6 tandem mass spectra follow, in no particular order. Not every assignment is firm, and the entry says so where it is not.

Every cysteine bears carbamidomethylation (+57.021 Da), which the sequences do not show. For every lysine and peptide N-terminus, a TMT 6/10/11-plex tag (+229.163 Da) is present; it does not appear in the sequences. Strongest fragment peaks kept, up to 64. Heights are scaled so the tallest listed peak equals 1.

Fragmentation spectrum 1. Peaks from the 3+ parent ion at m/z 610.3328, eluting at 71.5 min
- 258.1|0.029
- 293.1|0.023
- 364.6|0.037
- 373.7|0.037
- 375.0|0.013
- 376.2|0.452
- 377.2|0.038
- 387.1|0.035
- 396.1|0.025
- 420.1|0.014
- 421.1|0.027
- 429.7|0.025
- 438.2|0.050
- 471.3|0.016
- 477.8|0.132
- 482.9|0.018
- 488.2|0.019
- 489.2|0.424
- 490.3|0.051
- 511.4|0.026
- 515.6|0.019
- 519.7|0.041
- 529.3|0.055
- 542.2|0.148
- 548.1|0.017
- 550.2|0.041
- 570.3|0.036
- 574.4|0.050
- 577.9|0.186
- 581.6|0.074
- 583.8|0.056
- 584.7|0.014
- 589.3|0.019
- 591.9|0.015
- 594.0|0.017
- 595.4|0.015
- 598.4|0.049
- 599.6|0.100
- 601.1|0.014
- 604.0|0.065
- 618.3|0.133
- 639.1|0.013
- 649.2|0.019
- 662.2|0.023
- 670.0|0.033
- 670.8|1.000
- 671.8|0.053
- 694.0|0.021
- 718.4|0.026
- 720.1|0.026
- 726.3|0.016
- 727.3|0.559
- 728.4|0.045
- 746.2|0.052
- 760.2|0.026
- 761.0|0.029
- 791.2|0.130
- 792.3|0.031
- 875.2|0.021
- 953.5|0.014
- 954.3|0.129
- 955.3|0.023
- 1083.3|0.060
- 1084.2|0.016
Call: QYQAAYEQELK
Probability correct: 0.99
Peak identities: 373.7 [y4 2+] | 376.2 [y1] | 377.2 [y1 isotope] | 387.1 [b5-H2O 2+] | 396.1 [b5 2+] | 438.2 [y5 2+] | 477.8 [b6 2+] | 489.2 [y2] | 490.3 [y2 isotope] | 519.7 [y6 2+] | 542.2 [b7 2+] | 618.3 [y3] | 649.2 [b3] | 670.8 [b9 2+] | 720.1 [b4] | 727.3 [b10 2+] | 746.2 [y4] | 791.2 [b5] | 792.3 [b5 isotope] | 954.3 [b6] | 955.3 [b6 isotope] | 1083.3 [b7] | 1084.2 [b7 isotope]

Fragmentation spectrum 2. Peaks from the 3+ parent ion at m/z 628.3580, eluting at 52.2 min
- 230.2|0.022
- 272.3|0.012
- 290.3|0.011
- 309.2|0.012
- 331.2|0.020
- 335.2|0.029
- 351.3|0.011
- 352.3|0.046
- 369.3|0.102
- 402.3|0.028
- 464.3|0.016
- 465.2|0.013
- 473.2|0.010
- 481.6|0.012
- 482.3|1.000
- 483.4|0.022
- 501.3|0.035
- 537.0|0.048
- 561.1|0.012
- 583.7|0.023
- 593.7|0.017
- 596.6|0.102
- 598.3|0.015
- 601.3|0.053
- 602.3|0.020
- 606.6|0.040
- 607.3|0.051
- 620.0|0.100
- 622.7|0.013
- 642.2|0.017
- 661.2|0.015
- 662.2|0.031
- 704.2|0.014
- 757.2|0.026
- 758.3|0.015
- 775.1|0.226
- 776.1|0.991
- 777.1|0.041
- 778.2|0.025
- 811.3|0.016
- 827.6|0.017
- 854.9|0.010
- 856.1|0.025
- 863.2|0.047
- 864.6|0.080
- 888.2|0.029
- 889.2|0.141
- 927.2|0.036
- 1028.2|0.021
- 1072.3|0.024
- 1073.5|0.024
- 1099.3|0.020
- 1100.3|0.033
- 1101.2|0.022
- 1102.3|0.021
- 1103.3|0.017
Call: VGSQPLPGKPECR
Probability correct: 0.90
Peak identities: 335.2 [y2] | 369.3 [b2-NH3] | 537.0 [y7 2+] | 601.3 [b4] | 602.3 [b4 isotope] | 662.2 [b9 2+] | 775.1 [b11 2+]

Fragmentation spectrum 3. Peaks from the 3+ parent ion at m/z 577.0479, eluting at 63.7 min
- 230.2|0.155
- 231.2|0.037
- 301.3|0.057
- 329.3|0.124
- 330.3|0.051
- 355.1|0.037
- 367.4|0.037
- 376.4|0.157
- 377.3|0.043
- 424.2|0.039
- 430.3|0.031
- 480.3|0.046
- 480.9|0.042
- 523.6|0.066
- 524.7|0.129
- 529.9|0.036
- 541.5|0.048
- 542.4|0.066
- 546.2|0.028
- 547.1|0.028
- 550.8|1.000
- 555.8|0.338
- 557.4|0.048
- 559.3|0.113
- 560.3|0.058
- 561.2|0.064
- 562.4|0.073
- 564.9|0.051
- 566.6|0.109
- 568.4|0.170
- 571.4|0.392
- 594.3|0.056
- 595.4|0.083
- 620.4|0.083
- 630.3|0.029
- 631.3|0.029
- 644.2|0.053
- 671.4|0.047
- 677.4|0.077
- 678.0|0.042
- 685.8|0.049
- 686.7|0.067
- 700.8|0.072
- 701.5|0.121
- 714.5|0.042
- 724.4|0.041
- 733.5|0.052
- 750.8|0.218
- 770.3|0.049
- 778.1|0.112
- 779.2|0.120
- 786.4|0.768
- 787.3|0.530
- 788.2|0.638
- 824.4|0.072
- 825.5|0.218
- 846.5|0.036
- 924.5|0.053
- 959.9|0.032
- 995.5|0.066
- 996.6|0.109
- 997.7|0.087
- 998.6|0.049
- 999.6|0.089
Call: VNNNVLIKK
Probability correct: 0.90
Peak identities: 301.3 [a1] | 329.3 [b1] | 376.4 [y1] | 377.3 [y1 isotope] | 529.9 [y5 2+] | 557.4 [b3] | 571.4 [p-H2O 3+] | 644.2 [y7 2+] | 671.4 [b4] | 733.5 [y2] | 959.9 [y4] | 996.6 [b7] | 997.7 [b7 isotope]

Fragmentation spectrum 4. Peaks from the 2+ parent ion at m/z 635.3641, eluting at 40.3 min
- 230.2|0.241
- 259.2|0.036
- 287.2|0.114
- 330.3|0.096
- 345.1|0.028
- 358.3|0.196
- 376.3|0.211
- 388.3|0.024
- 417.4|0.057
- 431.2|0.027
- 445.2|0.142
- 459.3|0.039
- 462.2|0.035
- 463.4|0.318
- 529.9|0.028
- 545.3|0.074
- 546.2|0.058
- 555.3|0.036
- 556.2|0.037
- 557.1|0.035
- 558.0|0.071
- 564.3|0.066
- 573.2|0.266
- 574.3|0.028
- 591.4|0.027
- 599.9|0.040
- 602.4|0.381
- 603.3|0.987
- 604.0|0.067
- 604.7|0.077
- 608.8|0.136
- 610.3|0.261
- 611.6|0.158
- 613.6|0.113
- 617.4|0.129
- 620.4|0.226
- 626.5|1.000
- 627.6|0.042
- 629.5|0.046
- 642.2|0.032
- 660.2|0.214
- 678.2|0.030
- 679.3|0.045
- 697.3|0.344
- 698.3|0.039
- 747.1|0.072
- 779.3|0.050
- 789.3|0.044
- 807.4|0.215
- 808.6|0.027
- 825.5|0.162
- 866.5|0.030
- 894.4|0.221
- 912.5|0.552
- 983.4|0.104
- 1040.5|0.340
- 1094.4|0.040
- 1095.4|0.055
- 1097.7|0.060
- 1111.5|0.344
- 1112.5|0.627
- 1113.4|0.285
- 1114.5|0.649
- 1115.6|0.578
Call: GASQSFSK
Probability correct: 0.99
Peak identities: 259.2 [a1] | 287.2 [b1] | 330.3 [a2] | 358.3 [b2 or y1-H2O] | 376.3 [y1] | 417.4 [a3] | 445.2 [b3] | 463.4 [y2] | 555.3 [b4-H2O] | 573.2 [b4] | 574.3 [b4 isotope] | 610.3 [y3] | 626.5 [p-H2O 2+] | 660.2 [b5] | 679.3 [y4-H2O] | 697.3 [y4] | 698.3 [y4 isotope] | 807.4 [b6] | 825.5 [y5] | 866.5 [a7] | 894.4 [b7] | 912.5 [y6] | 983.4 [y7]

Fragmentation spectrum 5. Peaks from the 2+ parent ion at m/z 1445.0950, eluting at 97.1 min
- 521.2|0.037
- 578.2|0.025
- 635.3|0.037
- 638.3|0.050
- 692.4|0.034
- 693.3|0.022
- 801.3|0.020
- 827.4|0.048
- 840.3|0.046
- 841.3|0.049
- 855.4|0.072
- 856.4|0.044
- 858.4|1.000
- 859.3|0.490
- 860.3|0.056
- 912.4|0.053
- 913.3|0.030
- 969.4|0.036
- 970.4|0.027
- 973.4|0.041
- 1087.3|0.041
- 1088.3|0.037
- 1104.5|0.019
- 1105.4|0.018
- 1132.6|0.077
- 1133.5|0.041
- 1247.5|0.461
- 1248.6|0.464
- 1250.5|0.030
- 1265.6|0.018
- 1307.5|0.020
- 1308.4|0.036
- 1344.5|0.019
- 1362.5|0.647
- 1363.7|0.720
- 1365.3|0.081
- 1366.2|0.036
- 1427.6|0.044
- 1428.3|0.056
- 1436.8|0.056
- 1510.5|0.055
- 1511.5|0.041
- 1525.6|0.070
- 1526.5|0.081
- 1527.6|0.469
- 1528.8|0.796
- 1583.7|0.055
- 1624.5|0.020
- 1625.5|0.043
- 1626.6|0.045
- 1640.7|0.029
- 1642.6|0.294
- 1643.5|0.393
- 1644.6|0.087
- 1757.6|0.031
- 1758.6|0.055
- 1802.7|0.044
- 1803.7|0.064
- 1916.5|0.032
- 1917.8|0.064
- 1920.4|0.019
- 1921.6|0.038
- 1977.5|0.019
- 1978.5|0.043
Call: GAYGGGYGGYDDYGGYNDGYGFGSDR
Probability correct: 0.99
Peak identities: 521.2 [b3] | 578.2 [b4] | 635.3 [b5] | 638.3 [y6] | 692.4 [b6] | 801.3 [y7] | 827.4 [a7] | 840.3 [y8-H2O] | 841.3 [y8-NH3] | 855.4 [b7] | 856.4 [b7 isotope] | 858.4 [y8] | 859.3 [y8 isotope] | 912.4 [b8] | 913.3 [b8 isotope] | 969.4 [b9] | 970.4 [b9 isotope] | 973.4 [y9] | 1104.5 [a10] | 1132.6 [b10] | 1133.5 [b10 isotope] | 1247.5 [b11] | 1250.5 [y11] | 1307.5 [y12] | 1344.5 [b12-H2O] | 1362.5 [b12] | 1510.5 [y14-NH3] | 1511.5 [y14-NH3 isotope] | 1525.6 [b13] | 1526.5 [b13 isotope] | 1527.6 [y14] | 1624.5 [y15-H2O] | 1625.5 [y15-NH3] | 1626.6 [y15-NH3 isotope] | 1642.6 [y15] | 1757.6 [y16] | 1802.7 [b16]

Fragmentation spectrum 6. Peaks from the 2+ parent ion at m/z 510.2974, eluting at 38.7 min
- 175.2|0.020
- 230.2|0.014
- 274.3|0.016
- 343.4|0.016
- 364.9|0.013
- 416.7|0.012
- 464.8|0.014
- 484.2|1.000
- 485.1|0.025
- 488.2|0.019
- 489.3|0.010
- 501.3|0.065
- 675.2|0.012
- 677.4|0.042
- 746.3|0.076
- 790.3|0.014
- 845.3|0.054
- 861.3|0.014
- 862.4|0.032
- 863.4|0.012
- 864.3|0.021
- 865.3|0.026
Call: LACTAVR
Probability correct: 0.80
Could also be: IQSMGVR (confidence 0.10)
Peak identities, assuming the first: 175.2 [y1] | 274.3 [y2] | 343.4 [b1] | 501.3 [p-H2O 2+] | 677.4 [y6]

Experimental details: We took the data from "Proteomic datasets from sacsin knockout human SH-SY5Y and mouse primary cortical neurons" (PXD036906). The origin of the sample is Mus musculus. Peptides were produced with trypsin as the protease. Frag. method: CID. Fragment tolerance: 0.5 m/z.